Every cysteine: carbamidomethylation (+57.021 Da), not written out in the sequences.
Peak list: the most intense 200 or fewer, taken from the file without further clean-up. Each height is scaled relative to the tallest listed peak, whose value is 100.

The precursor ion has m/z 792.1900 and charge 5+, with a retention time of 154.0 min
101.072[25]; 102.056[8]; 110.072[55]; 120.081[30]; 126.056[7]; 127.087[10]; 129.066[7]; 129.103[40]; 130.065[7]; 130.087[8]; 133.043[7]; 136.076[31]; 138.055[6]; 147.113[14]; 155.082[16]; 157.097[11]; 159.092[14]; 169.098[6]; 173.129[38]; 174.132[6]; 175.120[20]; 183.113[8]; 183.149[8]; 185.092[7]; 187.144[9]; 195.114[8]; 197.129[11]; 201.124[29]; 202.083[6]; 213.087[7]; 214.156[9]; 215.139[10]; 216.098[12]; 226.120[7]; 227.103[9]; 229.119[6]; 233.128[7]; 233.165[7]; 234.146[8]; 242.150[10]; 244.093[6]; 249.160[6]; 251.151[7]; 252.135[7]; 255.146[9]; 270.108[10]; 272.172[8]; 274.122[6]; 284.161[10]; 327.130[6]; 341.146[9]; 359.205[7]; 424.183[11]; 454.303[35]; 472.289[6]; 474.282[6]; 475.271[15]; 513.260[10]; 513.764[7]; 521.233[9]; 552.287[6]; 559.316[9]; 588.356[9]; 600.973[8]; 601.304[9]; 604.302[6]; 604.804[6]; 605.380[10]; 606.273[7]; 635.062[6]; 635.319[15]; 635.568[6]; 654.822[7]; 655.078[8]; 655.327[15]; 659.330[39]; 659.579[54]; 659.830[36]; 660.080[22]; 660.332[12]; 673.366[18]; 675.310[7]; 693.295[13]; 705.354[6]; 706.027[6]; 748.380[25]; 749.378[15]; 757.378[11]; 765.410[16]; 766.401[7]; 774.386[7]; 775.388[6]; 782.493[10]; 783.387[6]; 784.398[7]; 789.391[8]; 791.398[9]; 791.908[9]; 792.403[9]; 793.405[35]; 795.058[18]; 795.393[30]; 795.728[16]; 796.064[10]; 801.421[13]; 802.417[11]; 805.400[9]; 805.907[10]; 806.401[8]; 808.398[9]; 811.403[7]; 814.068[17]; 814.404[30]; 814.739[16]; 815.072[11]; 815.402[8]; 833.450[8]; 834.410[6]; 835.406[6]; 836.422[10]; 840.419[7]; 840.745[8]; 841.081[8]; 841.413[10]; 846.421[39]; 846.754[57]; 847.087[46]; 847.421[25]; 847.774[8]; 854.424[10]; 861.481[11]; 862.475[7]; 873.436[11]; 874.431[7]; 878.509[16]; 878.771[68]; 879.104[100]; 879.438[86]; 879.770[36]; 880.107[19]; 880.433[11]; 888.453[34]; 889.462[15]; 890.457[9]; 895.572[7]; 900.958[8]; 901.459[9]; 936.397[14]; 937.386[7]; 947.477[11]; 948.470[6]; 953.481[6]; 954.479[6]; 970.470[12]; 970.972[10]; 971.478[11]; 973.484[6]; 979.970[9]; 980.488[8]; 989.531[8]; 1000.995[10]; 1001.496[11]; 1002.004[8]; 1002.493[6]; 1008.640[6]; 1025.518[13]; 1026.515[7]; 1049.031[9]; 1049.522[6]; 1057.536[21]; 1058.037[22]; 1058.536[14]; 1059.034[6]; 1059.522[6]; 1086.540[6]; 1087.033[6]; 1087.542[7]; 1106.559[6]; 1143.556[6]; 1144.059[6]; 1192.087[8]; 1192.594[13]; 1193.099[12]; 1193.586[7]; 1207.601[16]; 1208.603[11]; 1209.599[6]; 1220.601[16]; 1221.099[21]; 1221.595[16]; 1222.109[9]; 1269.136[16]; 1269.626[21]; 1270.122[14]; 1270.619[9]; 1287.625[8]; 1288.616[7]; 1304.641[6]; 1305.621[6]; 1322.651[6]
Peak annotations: 175.12 -> y1 +R, 272.17 -> y2 +P, 359.21 -> y3 +S, 472.29 -> y4 +L, 559.32 -> y5 +S, 673.37 -> y6 +N, 801.42 -> y7 +Q, 888.45 -> y8 +S, 1025.52 -> y9 +H, 513.26 -> y9²⁺, 900.96 -> y15²⁺, 600.97 -> y15³⁺, 1001.00 -> y17²⁺ +AE, 1057.54 -> y18²⁺ +L, 705.35 -> y18³⁺, 1192.09 -> y21²⁺ +PGD, 795.06 -> y21³⁺, 1220.60 -> y22²⁺ +G, 814.07 -> y22³⁺, 1269.14 -> y23²⁺ +P, 846.42 -> y23³⁺, 878.77 -> y24³⁺ +P, 242.15 -> b2 +QL, 605.38 -> b5 +LHL, 765.41 -> b6 +C, 836.42 -> b16²⁺, 1143.56 -> b22²⁺, 255.15 -> y2-NH3, 784.40 -> y7-NH3, 1049.03 -> y18-NH3²⁺, 474.28 -> b4-H2O, 475.27 -> b4-NH3, 588.36 -> b5-NH3, 748.38 -> b6-NH3, 989.53 -> b8-H2O, 1305.62 -> b12-H2O, 970.47 -> b19-NH3²⁺, 101.07 -> a1, 214.16 -> a2, 127.09 -> internal PG-CO, 155.08 -> internal PG, 157.10 -> internal SP-CO, 173.13 -> internal SL-CO, 183.11 -> internal SL-H2O, 185.09 -> internal SP, 195.11 -> internal PP, 201.12 -> internal SL, 202.08 -> internal NS, 216.10 -> internal SQ, 229.12 -> internal DL, 251.15 -> internal LH, 252.14 -> internal PPG, 270.11 -> internal PGD, 274.12 -> internal LC, 327.13 -> internal GPGD, 424.18 -> internal PGPGD, 102.06 -> imm. E, 110.07 -> imm. H, 120.08 -> imm. F, 133.04 -> imm. C(cam), 174.13 -> internal SL-CO iso1, 513.76 -> y9²⁺ iso1, 601.30 -> y15³⁺ iso1, 749.38 -> b6-NH3 iso1, 795.39 -> y21³⁺ iso1, 795.73 -> y21³⁺ iso2, 796.06 -> y21³⁺ iso3, 802.42 -> y7 iso1, 814.40 -> y22³⁺ iso1, 814.74 -> y22³⁺ iso2, 815.07 -> y22³⁺ iso3, 846.75 -> y23³⁺ iso1, 847.09 -> y23³⁺ iso2, 847.42 -> y23³⁺ iso3, 879.10 -> y24³⁺ iso1, 879.44 -> y24³⁺ iso2, 879.77 -> y24³⁺ iso3, 889.46 -> y8 iso1, 901.46 -> y15²⁺ iso1, 970.97 -> b19-NH3²⁺ iso1, 971.48 -> b19-NH3²⁺ iso2, 1001.50 -> y17²⁺ iso1, 1002.00 -> y17²⁺ iso2, 1026.52 -> y9 iso1, 1058.04 -> y18²⁺ iso1, 1058.54 -> y18²⁺ iso2, 1059.03 -> y18²⁺ iso3, 1144.06 -> b22²⁺ iso1, 1192.59 -> y21²⁺ iso1, 1193.10 -> y21²⁺ iso2, 1221.10 -> y22²⁺ iso1, 1221.60 -> y22²⁺ iso2, 1269.63 -> y23²⁺ iso1, 1270.12 -> y23²⁺ iso2, 1270.62 -> y23²⁺ iso3
Hits:
* QLLHLCLQ(deam)DGGSPPGPGDLAEERTEFLHSQNSLSPR	fair, 75%
* QLLHLCLQDGGSPPGPGDLAEERTEFLHSQNSLSPR picked at isotope +1	speculative, 20%
Taxon: Homo sapiens; Precursor neutral mass: 3955.914 Da

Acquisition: Organism: Homo sapiens. The study maps proteome changes in primary human peripheral blood mononuclear cells after inflammatory stimulation and after treatment of activated cells with the glucocorticoid dexamethasone. This dataset holds the nuclear protein fraction of stimulated, dexamethasone-treated cells from three donors, each split into four fractions and measured twice. Experimental condition: material: peripheral blood mononuclear cells; treatment: inflammatory stimulation plus dexamethasone; extract: nuclear proteins; method: Q Exactive LC-MS/MS. Digestion was done with trypsin. Fragmentation = HCD.